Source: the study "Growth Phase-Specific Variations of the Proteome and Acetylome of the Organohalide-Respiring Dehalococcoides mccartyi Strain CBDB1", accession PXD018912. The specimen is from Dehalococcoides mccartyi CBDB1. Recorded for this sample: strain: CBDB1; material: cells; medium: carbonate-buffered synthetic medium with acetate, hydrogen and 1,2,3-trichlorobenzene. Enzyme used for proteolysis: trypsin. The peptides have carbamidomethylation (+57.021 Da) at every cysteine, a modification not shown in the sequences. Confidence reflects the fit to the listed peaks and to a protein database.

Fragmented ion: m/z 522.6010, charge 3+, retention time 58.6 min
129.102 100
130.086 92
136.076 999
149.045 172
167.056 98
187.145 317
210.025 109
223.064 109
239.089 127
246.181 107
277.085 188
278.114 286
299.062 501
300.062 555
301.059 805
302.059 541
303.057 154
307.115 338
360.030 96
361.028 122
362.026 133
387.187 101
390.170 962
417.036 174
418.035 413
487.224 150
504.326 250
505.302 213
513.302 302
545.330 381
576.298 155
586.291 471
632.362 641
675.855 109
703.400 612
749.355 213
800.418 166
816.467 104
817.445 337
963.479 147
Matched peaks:
| m/z | ion |
|---|---|
| 129.102 | y1-H2O |
| 130.086 | y1-NH3 |
| 136.076 | imm Y |
| 246.181 | y2 |
| 277.085 | b2 |
| 278.114 | internal YN |
| 387.187 | internal SGEI |
| 390.170 | b3 |
| 487.224 | b4 |
| 545.330 | y5 |
| 586.291 | b5 |
| 632.362 | y6 |
| 703.400 | y7 |
| 749.355 | b6 |
| 800.418 | y8-NH3 |
| 817.445 | y8 |
| 963.479 | y9-NH3 |
Call: M[Oxidation]EIPVYNASGEIVK
Probability: 99%
Share of listed intensity explained: 50% | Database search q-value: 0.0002 | Source protein: Large ribosomal subunit protein uL4 (rplD, Q3ZZM3) | Position in protein: 1-14 | Order not shown by the fragments: M1-E2, G10-I12, V13-K14